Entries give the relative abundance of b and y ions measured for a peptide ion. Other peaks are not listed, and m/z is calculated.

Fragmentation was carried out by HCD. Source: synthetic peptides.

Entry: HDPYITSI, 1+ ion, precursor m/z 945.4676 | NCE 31
219.134 5 y2
253.093 100 b2
320.182 6 y3
433.266 4 y4
513.209 40 b4
626.293 35 b5
693.382 37 y6
727.341 12 b6
814.373 4 b7

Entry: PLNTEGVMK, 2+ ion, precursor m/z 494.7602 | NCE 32
147.113 38 y1
211.144 40 b2
278.153 26 y2
325.187 14 b3
377.222 5 y3
426.235 3 b4
434.243 18 y4
555.277 4 b5
563.286 8 y5
612.299 5 b6
664.333 24 y6
711.367 4 b7
778.376 100 y7
842.408 2 b8
891.460 60 y8

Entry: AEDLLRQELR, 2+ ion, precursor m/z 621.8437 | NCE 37
175.119 69 y1
201.087 24 b2
288.203 38 y2
316.114 55 b3
407.748 5 y6^2
417.246 6 y3
429.198 11 b4
464.290 100 y7^2
521.804 32 y8^2
545.304 24 y4
586.325 6 y9^2
698.383 10 b6
826.442 6 b7
955.484 43 b8
1068.568 10 b9

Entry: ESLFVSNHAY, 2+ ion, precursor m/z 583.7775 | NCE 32
182.081 7 y1
217.082 29 b2
253.118 3 y2
330.166 19 b3
390.177 40 y3
419.198 3 y7^2
477.234 5 b4
504.220 16 y4
591.252 100 y5
690.321 91 y6
837.389 73 y7
950.473 15 y8
1037.505 4 y9

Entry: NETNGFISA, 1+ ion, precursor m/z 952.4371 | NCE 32
177.087 7 y2
244.093 100 b2
290.171 6 y3
345.140 42 b3
459.183 11 b4
516.205 60 b5
663.273 38 b6
776.357 6 b7

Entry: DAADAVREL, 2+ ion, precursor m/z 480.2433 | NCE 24
132.102 5 y1
187.071 100 b2
258.108 38 b3
261.145 2 y2
294.179 1 y5^2
351.693 2 y6^2
373.135 21 b4
387.211 16 y7^2
414.696 3 b8^2
417.246 31 y3
422.730 3 y8^2
444.173 16 b5
516.314 41 y4
543.241 4 b6
587.351 53 y5
699.342 6 b7
702.378 92 y6
773.415 78 y7
828.385 6 b8